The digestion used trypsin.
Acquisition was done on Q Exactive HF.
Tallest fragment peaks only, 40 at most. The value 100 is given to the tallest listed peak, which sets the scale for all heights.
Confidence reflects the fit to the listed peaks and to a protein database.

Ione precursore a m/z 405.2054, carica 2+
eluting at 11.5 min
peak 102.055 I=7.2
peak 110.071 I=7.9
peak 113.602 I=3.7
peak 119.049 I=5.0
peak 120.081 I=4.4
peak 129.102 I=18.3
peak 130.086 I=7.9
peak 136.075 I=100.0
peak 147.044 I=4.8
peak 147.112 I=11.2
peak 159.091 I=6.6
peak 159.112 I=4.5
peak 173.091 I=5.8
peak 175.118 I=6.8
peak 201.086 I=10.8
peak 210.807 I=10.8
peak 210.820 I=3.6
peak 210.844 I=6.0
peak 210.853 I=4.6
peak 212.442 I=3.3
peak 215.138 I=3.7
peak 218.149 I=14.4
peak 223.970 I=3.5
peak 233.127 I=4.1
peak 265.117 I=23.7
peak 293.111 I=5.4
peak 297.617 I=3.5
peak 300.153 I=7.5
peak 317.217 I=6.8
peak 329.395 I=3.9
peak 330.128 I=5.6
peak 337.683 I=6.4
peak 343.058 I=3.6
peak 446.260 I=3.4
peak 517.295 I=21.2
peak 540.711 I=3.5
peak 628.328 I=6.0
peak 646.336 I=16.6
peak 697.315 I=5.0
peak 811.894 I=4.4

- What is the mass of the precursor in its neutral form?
  Subtract 1.00728 from the m/z and multiply the result by 2: 808.396 Da.

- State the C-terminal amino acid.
  That is lysine (K).

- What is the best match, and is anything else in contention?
  1. YEAEVAK, probability 99%

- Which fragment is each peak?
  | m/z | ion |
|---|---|
| 147.112 | y1 |
| 218.149 | y2 |
| 317.217 | y3 |
| 446.260 | y4 |
| 517.295 | y5 |
| 646.336 | y6 |
| 293.111 | b2 |
| 129.102 | y1-H2O |
| 130.086 | y1-NH3 |
| 628.328 | y6-H2O |
| 265.117 | a2 |
| 173.091 | int. EA-CO |
| 201.086 | int. EA |
| 300.153 | int. AEV |
| 330.128 | int. EAE |
| 102.055 | imm E |
| 136.075 | imm Y |